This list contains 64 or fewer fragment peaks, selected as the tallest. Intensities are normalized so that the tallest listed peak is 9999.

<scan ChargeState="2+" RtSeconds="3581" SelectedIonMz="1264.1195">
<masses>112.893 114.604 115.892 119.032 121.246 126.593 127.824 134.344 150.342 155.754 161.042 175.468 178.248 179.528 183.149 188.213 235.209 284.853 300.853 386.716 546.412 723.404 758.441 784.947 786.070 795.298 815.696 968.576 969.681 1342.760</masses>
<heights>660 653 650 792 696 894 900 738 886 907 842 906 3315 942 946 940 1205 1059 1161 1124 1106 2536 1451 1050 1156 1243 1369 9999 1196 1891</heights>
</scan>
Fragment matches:
- 758.441: y7
- 968.576: y9
- 1342.760: y13
- 795.298: b8-H2O
Best candidate: SSDASAFM[+15.9949]VGTDGFAVPLGNLIDVK (prob. 0.60)

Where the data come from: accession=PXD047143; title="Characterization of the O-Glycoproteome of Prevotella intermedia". The specimen is from Prevotella intermedia ATCC 25611 = DSM 20706. Digestion of the proteins employed trypsin. For these measurements the instrument was Orbitrap Fusion Lumos.